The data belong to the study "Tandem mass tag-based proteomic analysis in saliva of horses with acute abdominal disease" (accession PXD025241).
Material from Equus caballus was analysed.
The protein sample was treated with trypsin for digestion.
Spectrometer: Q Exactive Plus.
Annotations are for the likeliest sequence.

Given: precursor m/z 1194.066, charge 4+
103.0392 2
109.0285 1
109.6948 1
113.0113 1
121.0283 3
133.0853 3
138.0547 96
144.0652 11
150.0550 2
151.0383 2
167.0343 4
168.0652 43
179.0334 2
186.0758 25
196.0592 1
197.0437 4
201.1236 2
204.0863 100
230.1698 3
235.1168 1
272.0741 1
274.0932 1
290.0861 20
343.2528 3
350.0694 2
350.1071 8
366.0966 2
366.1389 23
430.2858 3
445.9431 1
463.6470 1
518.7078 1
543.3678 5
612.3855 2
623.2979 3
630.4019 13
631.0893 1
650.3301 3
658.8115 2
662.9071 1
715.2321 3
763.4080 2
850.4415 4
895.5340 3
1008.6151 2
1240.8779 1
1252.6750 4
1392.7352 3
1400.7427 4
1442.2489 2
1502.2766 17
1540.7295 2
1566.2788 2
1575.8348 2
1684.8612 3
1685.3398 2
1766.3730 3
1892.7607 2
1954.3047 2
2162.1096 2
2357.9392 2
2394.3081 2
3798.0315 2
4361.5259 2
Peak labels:
mz,ion
138.0547,HexNAc fragment
144.0652,HexNAc fragment
168.0652,HexNAc-2H2O
186.0758,HexNAc-H2O
201.1236,int(SL)
204.0863,HexNAc
230.1698,whole tag
343.2528,b1
366.1389,HexHexNAc
430.2858,b2
543.3678,b3
612.3855,b4-18
623.2979,int(PPAIED)
630.4019,b4
650.3301,y5
763.4080,y6
850.4415,y7
895.5340,b7
1008.6151,b8
1252.6750,b10
1400.7427,Y0(2+)
1684.8612,Y3(2+)
2394.3081,b21-18
Suggested sequence: (+229.16)-LSLSPPAIEDLLLSSNASLTC(+57.02)TLR with an N-glycan of about 1972 Da, composition not settled, taking the precursor as the M+1 isotope peak, probable
Measured neutral mass: 4772.235 Da